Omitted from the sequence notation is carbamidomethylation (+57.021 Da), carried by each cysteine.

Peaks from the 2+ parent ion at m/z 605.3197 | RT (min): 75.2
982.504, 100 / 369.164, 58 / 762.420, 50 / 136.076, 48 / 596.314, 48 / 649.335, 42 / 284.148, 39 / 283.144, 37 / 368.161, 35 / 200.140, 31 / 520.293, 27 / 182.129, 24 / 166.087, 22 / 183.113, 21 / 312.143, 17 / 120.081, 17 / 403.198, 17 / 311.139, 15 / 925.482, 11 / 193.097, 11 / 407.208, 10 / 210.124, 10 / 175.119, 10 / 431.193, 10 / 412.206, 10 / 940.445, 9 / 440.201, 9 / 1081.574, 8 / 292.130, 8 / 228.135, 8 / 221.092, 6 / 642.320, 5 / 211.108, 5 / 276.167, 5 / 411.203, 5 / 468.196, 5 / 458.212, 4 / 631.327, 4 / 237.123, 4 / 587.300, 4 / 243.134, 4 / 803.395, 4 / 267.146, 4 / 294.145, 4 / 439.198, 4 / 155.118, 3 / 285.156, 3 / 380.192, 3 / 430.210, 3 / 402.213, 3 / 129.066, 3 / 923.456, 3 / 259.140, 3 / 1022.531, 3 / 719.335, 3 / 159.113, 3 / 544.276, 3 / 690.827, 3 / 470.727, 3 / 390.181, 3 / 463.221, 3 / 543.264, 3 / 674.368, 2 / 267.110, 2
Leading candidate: QVGYLELMTR
ID confidence: low, 50%
Alternatives: QVGYIELMTR [low, 50%]
Precursor neutral mass: 1208.625 Da
Identified fragments (first sequence): 136.076 Imm-Y | 175.119 y1 | 193.097 int(GY-CO) | 200.140 a2 | 210.124 b2-H2O | 211.108 b2-NH3 | 221.092 int(GY) | 228.135 b2 | 243.134 int(LE) | 259.140 y2-NH3 | 267.146 b3-H2O | 276.167 y2 | 285.156 b3 | 390.181 y3-NH3 | 407.208 y3 | 430.210 b4-H2O | 431.193 b4-NH3 | 463.221 int(GYLE) | 520.293 y4 | 544.276 b5-NH3 | 596.314 parent-H2O++ | 631.327 y5-H2O | 649.335 y5 | 762.420 y6 | 925.482 y7 | 982.504 y8 | 1081.574 y9

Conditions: In terms of species, the sample is from Moorella thermoacetica ATCC 39073. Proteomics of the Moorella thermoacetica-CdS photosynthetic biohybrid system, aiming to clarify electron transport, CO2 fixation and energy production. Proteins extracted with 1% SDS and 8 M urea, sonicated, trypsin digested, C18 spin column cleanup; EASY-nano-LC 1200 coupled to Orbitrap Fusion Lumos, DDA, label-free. Experimental condition: strain: ATCC 39073. Proteins were digested with trypsin. Spectra were acquired by HCD fragmentation; the instrument was Orbitrap Fusion Lumos.